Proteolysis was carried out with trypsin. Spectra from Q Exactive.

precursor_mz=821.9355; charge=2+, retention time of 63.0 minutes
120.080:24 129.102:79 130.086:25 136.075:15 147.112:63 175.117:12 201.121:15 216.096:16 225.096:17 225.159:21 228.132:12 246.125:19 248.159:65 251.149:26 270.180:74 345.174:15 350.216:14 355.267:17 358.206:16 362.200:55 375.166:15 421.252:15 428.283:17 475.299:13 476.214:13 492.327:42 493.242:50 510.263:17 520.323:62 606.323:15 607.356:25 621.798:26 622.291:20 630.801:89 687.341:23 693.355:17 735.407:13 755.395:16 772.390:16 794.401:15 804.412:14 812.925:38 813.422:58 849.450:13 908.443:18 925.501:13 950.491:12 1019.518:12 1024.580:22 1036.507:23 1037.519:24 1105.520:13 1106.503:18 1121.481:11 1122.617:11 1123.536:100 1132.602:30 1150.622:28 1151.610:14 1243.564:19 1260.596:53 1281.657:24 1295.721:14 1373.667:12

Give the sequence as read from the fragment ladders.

The precursor at m/z 821.9355, charge 2+, has a neutral mass of 1641.856 Da.

y fragments, read from the C-terminus, starting with one water and one proton (19.018):
y1 147.112: +128.094 = K
y2 248.159: +101.047 = T
y3 362.200: +114.041 = N
y4 493.242: +131.042 = M
y5 606.323: +113.081 = L/I
y6 693.355: +87.032 = S
y7 794.401: +101.046 = T
y8 908.443: +114.042 = N
y9 1036.507: +128.064 = Q
y10 1123.536: +87.029 = S
y11 1260.596: +137.060 = H
y12 1373.667: +113.071 = L/I
Mass difference, last y ion to MH+: 269.20 = possibly L/I + R (order not shown)

b ions in order from the N-terminus, measured from a proton (1.007):
b 270.180: +269.173 = possibly L/I + R (order not shown)
b 520.323: +250.143 = possibly H + L/I (order not shown)
b 607.356: +87.033 = S
b 735.407: +128.051 = Q
b 849.450: +114.043 = N
b 950.491: +101.041 = T
b 1037.519: +87.028 = S
b 1150.622: +113.103 = L/I
b 1281.657: +131.035 = M
Difference between MH+ less water and the last b ion: 343.20 = unidentified residues

What the steps support is <gap 269.173>LHSQNTSLMNTK; they leave the rest open. Leu and Ile weigh the same, so both are written L.

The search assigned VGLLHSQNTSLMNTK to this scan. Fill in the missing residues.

269.173 Da is VGL, whose residues add up to 269.174.
Its calculated mass is 1641.851 Da, and the precursor gives 1641.856.

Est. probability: 0.99
Fragment ions: 129.10 [a(2)] | 130.09 [y(1)-NH3] | 147.11 [y(1)] | 201.12 [int. SL] | 216.10 [int. SQ] | 225.10 [int. HS] | 248.16 [y(2)] | 251.15 [int. LH] | 270.18 [b(3)] | 345.17 [y(3)-NH3] | 362.20 [y(3)] | 421.25 [int. GLLH] | 476.21 [y(4)-NH3] | 492.33 [a(5)] | 493.24 [y(4)] | 510.26 [b(10)-H2O^2+] | 520.32 [b(5)] | 606.32 [y(5)] | 607.36 [b(6)] | 621.80 [y(11)-H2O^2+] | 622.29 [y(11)-NH3^2+] | 630.80 [y(11)^2+] | 687.34 [y(12)^2+] | 693.36 [y(6)] | 735.41 [b(7)] | 772.39 [y(14)^2+] | 794.40 [y(7)] | 812.93 [parent-H2O^2+] | 813.42 [parent-NH3^2+] | 849.45 [b(8)] | 908.44 [y(8)] | 950.49 [b(9)] | 1019.52 [b(10)-H2O] | 1036.51 [y(9)] | 1037.52 [b(10)] | 1105.52 [y(10)-H2O] | 1106.50 [y(10)-NH3] | 1122.62 [a(11)] | 1123.54 [y(10)] | 1132.60 [b(11)-H2O] | 1150.62 [b(11)] | 1243.56 [y(11)-NH3] | 1260.60 [y(11)] | 1281.66 [b(12)] | 1373.67 [y(12)]